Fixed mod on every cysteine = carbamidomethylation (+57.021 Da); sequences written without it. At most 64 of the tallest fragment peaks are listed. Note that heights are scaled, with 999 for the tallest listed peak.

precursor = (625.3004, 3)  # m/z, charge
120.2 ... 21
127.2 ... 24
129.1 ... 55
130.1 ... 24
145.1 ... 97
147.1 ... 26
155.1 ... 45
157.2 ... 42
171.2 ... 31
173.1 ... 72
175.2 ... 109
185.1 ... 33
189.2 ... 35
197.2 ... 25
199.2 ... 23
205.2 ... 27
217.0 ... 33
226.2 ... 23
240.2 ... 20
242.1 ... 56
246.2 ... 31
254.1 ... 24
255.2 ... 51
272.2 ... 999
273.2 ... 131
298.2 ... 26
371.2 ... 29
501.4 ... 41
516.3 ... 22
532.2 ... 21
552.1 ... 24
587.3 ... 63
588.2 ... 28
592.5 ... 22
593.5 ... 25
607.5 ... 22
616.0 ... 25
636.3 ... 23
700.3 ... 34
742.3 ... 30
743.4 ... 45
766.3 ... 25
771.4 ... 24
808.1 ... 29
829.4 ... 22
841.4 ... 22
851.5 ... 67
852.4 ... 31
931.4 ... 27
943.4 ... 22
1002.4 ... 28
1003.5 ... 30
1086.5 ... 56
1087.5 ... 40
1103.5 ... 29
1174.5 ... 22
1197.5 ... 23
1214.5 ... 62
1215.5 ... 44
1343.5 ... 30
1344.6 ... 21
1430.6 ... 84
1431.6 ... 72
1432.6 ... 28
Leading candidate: ATSEQSERVDALAEDPR (99%)
Mods: none
Molecular formula: C75H124N24O32
Calculated mass: 1872.8813 Da
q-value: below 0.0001
Precursor neutral mass: 1872.879 Da
Residues whose order the peaks leave open: A1-T2, Q5-D10, L12-A13, E14-D15
Interpreted peaks: 145.1 = a2 | 155.1 = b2-H2O | 173.1 = b2 | 175.2 = y1 | 242.1 = b3-H2O | 254.1 = y2-H2O | 255.2 = y2-NH3 | 272.2 = y2 | 371.2 = b4-H2O | 516.3 = y4 | 700.3 = y6 | 743.4 = y13^2 | 771.4 = y7 | 808.1 = y14^2 | 841.4 = b16-H2O^2 | 851.5 = y15^2 | 1086.5 = b10-NH3 | 1087.5 = b10-NH3 isotope | 1103.5 = b10 | 1174.5 = b11

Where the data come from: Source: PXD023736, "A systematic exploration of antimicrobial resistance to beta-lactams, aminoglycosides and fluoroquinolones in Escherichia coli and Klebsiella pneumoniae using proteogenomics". Organism(s): Escherichia coli. Sample conditions: material: cell pellet; medium: Mueller-Hinton II broth; time: overnight culture. Proteolysis was carried out with trypsin. Instrument: Orbitrap Fusion Lumos (fragmentation by HCD). The fragment scans are low resolution (about ±0.5 m/z).